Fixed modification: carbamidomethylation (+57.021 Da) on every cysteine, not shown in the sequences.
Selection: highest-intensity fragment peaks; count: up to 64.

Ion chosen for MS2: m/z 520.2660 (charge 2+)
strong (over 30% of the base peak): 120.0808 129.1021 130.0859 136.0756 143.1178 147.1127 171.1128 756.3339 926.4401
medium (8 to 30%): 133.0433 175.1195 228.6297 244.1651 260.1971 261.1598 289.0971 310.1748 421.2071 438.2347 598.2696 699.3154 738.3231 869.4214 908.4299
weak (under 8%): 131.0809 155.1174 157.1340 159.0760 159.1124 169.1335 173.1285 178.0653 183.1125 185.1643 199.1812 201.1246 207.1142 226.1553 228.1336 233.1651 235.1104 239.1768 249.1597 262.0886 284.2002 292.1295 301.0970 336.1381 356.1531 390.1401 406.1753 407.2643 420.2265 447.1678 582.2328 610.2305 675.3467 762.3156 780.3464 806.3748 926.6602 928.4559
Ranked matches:
1) IGLGTCQYK, 99%
Modified residues: only the fixed ones
Formula: C45H74N12O14S
Theoretical neutral mass: 1038.5168 Da
Precursor mass error: +0.6 ppm
Explained intensity: 72%
Bond coverage: 8 of 8
Observed mass: 1038.517 Da
Residues the ladder does not order: none
Peak assignments:
  129.1021 y1-H2O
  130.0859 y1-NH3
  131.0809 internal GT-CO
  133.0433 C(cam) immonium
  136.0756 Y immonium
  143.1178 a2
  147.1127 y1
  159.0760 internal GT
  171.1128 b2
  228.1336 internal GLG
  284.2002 b3
  289.0971 internal CQ
  292.1295 internal QY
  310.1748 y2
  420.2265 y3-H2O
  421.2071 y3-NH3
  438.2347 y3
  447.1678 internal GTCQ
  598.2696 y4
  699.3154 y5
  738.3231 y6-H2O
  756.3339 y6
  869.4214 y7
  908.4299 y8-H2O
  926.4401 y8

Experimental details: Digestion was done with trypsin. Run on Q Exactive HF, fragmented with HCD.